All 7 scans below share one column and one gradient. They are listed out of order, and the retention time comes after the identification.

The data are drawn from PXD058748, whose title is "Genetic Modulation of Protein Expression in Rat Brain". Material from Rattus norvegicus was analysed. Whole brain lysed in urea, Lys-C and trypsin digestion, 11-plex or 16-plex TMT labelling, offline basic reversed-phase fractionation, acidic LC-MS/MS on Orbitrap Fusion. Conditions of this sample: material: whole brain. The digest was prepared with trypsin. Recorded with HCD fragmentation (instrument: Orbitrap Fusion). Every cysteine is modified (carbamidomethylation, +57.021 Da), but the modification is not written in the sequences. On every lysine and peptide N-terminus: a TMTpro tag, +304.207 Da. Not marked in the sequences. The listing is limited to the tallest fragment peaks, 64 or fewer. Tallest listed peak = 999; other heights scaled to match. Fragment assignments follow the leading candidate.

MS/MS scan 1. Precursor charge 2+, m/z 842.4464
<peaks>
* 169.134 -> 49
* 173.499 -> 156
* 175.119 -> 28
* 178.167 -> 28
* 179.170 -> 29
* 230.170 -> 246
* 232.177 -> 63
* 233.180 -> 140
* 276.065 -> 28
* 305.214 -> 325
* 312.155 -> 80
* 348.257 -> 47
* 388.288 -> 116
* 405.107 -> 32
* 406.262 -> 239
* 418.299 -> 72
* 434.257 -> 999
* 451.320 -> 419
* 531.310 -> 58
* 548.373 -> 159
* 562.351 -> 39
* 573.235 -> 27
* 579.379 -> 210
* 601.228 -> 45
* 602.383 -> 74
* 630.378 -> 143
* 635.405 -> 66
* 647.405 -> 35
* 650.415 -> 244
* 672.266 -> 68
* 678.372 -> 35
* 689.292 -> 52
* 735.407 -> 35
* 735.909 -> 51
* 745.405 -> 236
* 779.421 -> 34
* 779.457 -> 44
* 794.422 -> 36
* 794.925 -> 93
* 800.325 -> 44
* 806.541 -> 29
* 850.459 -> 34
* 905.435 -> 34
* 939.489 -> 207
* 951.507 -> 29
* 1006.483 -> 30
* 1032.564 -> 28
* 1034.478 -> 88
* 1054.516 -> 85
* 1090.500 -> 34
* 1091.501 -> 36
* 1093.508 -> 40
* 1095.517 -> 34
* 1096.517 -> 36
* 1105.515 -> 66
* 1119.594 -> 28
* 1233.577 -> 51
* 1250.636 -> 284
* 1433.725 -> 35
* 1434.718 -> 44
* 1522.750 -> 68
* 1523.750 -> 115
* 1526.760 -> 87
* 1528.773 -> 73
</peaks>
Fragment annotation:
* 451.320 = y(1)
* 579.379 = y(2)
* 650.415 = y(3)
* 779.457 = y(4)
* 939.489 = y(5)
* 1054.516 = y(6)
* 1250.636 = y(8)
* 434.257 = b(1)
* 531.310 = b(2)
* 630.378 = b(3)
* 745.405 = b(4)
* 905.435 = b(5)
* 1034.478 = b(6)
* 1105.515 = b(7)
* 1233.577 = b(8)
* 562.351 = y(2)-NH3
* 406.262 = a(1)
* 602.383 = a(3)
* 1006.483 = a(6)
* 276.065 = DC internal
* 312.155 = PVD internal
* 405.107 = DCE internal
* 601.228 = PVDCE internal
* 672.266 = PVDCEA internal
* 305.214 = intact tag
Top candidate: EPVDCEAQK
Probability: 99%
Retention time: 24.4 min

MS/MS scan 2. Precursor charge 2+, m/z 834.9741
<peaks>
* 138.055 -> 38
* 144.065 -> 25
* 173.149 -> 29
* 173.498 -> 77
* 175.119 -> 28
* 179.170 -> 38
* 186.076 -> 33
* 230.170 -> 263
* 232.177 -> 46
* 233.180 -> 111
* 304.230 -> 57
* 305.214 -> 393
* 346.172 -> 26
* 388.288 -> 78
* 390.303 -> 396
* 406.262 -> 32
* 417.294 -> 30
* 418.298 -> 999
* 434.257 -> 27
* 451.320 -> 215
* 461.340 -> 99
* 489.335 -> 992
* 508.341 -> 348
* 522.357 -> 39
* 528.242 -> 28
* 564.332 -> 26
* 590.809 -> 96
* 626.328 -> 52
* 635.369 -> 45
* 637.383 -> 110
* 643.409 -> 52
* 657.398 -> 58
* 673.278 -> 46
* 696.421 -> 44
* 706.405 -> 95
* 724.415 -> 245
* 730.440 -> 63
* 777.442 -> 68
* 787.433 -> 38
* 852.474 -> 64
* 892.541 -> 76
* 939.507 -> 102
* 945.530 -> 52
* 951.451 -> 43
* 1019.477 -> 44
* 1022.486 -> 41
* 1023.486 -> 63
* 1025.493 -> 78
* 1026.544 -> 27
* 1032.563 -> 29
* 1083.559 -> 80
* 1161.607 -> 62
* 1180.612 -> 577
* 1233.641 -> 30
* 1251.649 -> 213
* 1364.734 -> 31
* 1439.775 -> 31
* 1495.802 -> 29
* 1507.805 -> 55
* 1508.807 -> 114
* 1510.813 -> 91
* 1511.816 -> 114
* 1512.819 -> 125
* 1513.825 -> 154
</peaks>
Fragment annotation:
* 451.320 = y(1)
* 508.341 = y(2)
* 637.383 = y(3)
* 724.415 = y(4)
* 852.474 = y(5)
* 939.507 = y(6)
* 1026.544 = y(7)
* 1083.559 = y(8)
* 1180.612 = y(9)
* 590.809 = y(9) 2+
* 1251.649 = y(10)
* 626.328 = y(10) 2+
* 418.298 = b(1)
* 489.335 = b(2)
* 643.409 = b(4)
* 730.440 = b(5)
* 945.530 = b(7)
* 1032.563 = b(8)
* 1161.607 = b(9)
* 706.405 = y(4)-H2O
* 1233.641 = y(10)-H2O
* 390.303 = a(1)
* 461.340 = a(2)
* 305.214 = intact tag
Top candidate: LAPGSSQSEGK
Probability: 99%
Retention time: 26.0 min

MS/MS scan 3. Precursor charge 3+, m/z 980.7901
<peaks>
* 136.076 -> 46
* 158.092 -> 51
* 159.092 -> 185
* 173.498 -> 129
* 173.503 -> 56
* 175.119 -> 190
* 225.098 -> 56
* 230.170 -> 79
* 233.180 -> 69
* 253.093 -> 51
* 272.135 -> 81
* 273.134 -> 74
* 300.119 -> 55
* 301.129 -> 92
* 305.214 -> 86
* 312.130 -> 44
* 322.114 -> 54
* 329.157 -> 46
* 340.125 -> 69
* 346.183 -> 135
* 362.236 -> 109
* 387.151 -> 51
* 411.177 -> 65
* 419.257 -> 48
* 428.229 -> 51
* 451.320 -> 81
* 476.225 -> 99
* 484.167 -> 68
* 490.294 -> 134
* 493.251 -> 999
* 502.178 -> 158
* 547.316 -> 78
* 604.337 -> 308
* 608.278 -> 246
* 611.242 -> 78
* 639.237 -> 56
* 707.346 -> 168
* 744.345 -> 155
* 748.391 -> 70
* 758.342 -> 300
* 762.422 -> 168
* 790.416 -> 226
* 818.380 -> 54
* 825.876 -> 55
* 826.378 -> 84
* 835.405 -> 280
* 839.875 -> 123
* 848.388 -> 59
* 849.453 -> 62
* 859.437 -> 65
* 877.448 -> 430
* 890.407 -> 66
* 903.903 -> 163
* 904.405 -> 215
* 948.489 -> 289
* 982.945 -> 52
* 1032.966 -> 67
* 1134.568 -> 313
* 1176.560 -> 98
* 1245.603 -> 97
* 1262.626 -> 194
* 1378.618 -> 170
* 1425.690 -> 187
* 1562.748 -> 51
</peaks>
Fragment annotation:
* 175.119 = y(1)
* 346.183 = y(3)
* 493.251 = y(4)
* 608.278 = y(5)
* 707.346 = y(6)
* 835.405 = y(7)
* 948.489 = y(8)
* 1134.568 = y(9)
* 1262.626 = y(10)
* 1425.690 = y(11)
* 1562.748 = y(12)
* 362.236 = b(1)
* 419.257 = b(2)
* 490.294 = b(3)
* 547.316 = b(4)
* 604.337 = b(5)
* 790.416 = b(6)
* 877.448 = b(7)
* 1176.560 = b(10)
* 1378.618 = b(12)
* 758.342 = b(13) 2+
* 839.875 = b(14) 2+
* 903.903 = b(15) 2+
* 158.092 = y(1)-NH3
* 272.135 = y(2)-NH3
* 329.157 = y(3)-NH3
* 476.225 = y(4)-NH3
* 818.380 = y(7)-NH3
* 859.437 = b(7)-H2O
* 762.422 = a(6)
* 849.453 = a(7)
* 225.098 = DH-CO internal
* 253.093 = DH internal
* 273.134 = HY-CO internal
* 300.119 = PSD internal
* 301.129 = HY internal
* 322.114 = SDH-H2O internal
* 340.125 = SDH internal
* 387.151 = SPSD internal
* 428.229 = QWL internal
* 502.178 = PSDSD internal
* 639.237 = PSDSDH internal
* 136.076 = imm Y
* 159.092 = imm W
* 305.214 = intact tag
* 904.405 = b(15) 2+ 13C
Top candidate: GGAGGWSPSDSDHYQWLQVDFGNR
Probability: 99%
Retention time: 87.7 min

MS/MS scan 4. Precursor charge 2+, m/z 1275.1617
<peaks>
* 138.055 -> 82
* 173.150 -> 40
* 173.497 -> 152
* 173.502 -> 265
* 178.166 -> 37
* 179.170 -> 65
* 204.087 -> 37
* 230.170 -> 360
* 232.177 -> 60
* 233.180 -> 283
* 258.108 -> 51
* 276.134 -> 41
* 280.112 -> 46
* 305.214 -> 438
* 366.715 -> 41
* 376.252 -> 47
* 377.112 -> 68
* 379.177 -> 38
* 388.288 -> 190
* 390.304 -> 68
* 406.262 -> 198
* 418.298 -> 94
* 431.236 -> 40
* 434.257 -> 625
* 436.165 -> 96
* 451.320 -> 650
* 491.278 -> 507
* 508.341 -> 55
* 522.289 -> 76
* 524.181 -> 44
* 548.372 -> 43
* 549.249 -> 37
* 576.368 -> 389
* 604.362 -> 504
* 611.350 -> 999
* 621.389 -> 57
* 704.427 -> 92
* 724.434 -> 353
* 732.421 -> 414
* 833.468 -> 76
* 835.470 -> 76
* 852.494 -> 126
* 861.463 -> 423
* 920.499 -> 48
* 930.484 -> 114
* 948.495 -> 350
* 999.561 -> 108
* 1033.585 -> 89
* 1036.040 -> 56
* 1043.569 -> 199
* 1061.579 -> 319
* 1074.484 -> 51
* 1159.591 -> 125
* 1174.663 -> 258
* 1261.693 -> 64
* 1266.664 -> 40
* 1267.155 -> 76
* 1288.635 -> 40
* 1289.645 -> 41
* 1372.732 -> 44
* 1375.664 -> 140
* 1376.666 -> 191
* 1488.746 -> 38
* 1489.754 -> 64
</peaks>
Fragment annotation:
* 451.320 = y(1)
* 611.350 = y(2)
* 724.434 = y(3)
* 852.494 = y(4)
* 999.561 = y(5)
* 1159.591 = y(6)
* 1288.635 = y(7)
* 1375.664 = y(8)
* 1488.746 = y(9)
* 434.257 = b(1)
* 491.278 = b(2)
* 604.362 = b(3)
* 732.421 = b(4)
* 861.463 = b(5)
* 948.495 = b(6)
* 1061.579 = b(7)
* 1174.663 = b(8)
* 1261.693 = b(9)
* 835.470 = y(4)-NH3
* 930.484 = b(6)-H2O
* 1043.569 = b(7)-H2O
* 1372.732 = b(10)-H2O
* 406.262 = a(1)
* 576.368 = a(3)
* 704.427 = a(4)
* 833.468 = a(5)
* 920.499 = a(6)
* 1033.585 = a(7)
* 258.108 = QE internal
* 276.134 = FQ internal
* 377.112 = SEC internal
* 436.165 = CFQ internal
* 524.181 = SECF internal
* 549.249 = CFQI internal
* 305.214 = intact tag
* 1289.645 = y(7) 13C
* 1376.666 = y(8) 13C
* 1489.754 = y(9) 13C
Top candidate: EGIQESLISECFQICK
Probability: 99%
Retention time: 90.9 min

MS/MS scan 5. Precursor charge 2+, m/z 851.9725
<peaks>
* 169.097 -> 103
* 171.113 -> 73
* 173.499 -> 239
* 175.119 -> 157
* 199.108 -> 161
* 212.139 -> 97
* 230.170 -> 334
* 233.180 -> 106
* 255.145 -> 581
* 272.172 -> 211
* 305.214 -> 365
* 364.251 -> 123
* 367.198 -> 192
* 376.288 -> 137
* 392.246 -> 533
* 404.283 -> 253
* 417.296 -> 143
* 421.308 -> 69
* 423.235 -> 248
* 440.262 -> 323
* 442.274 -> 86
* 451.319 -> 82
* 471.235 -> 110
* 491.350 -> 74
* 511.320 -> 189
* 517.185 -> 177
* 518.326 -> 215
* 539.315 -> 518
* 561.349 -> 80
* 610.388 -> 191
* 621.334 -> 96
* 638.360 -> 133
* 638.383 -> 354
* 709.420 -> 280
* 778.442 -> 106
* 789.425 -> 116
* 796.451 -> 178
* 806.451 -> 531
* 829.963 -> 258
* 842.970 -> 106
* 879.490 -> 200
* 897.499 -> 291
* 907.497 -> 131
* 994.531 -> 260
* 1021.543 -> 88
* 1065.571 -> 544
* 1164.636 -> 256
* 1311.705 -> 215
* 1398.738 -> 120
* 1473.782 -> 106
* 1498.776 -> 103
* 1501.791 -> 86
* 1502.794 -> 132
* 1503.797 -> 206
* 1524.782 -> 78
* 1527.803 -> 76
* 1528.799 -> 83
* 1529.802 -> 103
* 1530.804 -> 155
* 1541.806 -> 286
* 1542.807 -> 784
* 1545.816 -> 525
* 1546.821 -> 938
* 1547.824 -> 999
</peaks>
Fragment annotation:
* 175.119 = y(1)
* 272.172 = y(2)
* 440.262 = y(4)
* 638.360 = y(6)
* 806.451 = y(8)
* 907.497 = y(9)
* 994.531 = y(10)
* 1164.636 = y(12)
* 1311.705 = y(13)
* 392.246 = b(1)
* 539.315 = b(2)
* 638.383 = b(3)
* 709.420 = b(4)
* 796.451 = b(5)
* 897.499 = b(6)
* 255.145 = y(2)-NH3
* 423.235 = y(4)-NH3
* 621.334 = y(6)-NH3
* 789.425 = y(8)-NH3
* 778.442 = b(5)-H2O
* 879.490 = b(6)-H2O
* 364.251 = a(1)
* 511.320 = a(2)
* 610.388 = a(3)
* 842.970 = precursor-H2O 2+
* 169.097 = PA internal
* 171.113 = VA internal
* 199.108 = TP internal
* 367.198 = TPAP internal
* 305.214 = intact tag
Top candidate: SFVASTPAPTPAPR
Probability: 99%
Retention time: 42.8 min

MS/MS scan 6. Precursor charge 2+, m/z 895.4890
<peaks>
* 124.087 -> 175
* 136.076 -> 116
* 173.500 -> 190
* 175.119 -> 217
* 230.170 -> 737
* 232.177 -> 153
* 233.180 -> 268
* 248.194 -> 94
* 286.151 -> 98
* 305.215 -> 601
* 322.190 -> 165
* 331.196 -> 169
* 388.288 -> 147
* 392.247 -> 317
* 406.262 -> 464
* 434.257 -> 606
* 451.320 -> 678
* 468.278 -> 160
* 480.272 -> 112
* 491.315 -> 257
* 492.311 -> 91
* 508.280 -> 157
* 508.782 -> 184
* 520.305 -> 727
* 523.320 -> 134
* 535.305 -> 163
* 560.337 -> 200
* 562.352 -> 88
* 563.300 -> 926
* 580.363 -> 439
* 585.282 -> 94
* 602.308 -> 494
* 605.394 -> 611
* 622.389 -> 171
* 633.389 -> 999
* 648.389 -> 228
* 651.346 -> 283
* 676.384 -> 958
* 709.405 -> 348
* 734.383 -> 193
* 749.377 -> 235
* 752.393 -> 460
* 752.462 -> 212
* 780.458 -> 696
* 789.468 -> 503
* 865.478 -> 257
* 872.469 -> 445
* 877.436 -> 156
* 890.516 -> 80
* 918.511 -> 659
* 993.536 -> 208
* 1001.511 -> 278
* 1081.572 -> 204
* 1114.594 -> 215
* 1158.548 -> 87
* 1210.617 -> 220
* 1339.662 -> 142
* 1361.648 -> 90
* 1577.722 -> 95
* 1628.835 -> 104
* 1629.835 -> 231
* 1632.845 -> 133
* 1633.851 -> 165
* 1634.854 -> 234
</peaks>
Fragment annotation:
* 451.320 = y(1)
* 580.363 = y(2)
* 709.405 = y(3)
* 872.469 = y(4)
* 1001.511 = y(5)
* 1114.594 = y(6)
* 434.257 = b(1)
* 563.300 = b(2)
* 676.384 = b(3)
* 789.468 = b(4)
* 918.511 = b(5)
* 1081.572 = b(6)
* 1210.617 = b(7)
* 1339.662 = b(8)
* 562.352 = y(2)-H2O
* 406.262 = a(1)
* 535.305 = a(2)
* 648.389 = a(3)
* 890.516 = a(5)
* 136.076 = imm Y
* 305.215 = intact tag
Top candidate: EELLEYEEK
Probability: 99%
Retention time: 62.9 min

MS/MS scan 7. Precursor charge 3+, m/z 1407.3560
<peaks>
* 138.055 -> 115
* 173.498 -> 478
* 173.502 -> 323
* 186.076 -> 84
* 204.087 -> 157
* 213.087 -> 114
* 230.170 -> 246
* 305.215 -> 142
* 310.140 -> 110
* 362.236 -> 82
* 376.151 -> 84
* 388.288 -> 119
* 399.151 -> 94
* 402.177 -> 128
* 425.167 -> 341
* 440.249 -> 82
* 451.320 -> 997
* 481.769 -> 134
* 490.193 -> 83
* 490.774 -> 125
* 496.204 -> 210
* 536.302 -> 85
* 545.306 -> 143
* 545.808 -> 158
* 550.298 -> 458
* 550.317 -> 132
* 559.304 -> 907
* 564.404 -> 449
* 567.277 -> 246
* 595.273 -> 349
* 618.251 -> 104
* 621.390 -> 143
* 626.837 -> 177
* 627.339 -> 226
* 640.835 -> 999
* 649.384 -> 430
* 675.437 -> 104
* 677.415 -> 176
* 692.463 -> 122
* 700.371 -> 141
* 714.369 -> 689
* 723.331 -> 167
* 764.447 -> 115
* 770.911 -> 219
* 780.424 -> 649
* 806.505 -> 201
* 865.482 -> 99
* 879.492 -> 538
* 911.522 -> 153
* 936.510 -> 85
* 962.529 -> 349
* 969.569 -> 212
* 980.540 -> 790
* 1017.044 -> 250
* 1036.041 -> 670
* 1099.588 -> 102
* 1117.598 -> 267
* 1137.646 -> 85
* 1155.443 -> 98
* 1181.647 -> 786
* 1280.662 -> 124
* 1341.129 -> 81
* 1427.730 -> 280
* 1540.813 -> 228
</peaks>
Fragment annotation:
* 451.320 = y(1)
* 564.404 = y(2)
* 692.463 = y(3)
* 806.505 = y(4)
* 969.569 = y(5)
* 1181.647 = y(7)
* 362.236 = b(1)
* 550.317 = b(3)
* 649.384 = b(4)
* 780.424 = b(5)
* 879.492 = b(6)
* 980.540 = b(7)
* 1117.598 = b(8)
* 559.304 = b(8) 2+
* 1280.662 = b(9)
* 640.835 = b(9) 2+
* 1427.730 = b(10)
* 714.369 = b(10) 2+
* 1540.813 = b(11)
* 770.911 = b(11) 2+
* 675.437 = y(3)-NH3
* 962.529 = b(7)-H2O
* 1099.588 = b(8)-H2O
* 550.298 = b(8)-H2O 2+
* 621.390 = a(4)
* 213.087 = PD internal
* 310.140 = PPD internal
* 376.151 = PDY internal
* 399.151 = PDDA internal
* 402.177 = THY internal
* 425.167 = PPDD internal
* 490.193 = PDYN internal
* 496.204 = PPDDA internal
* 595.273 = PPDDAV internal
* 618.251 = PDYNQ internal
* 305.215 = intact tag
Top candidate: GTSVMVTHYFLPPDDAVQSDDDSGTVPDYNQLK
Probability: 99%
Retention time: 90.4 min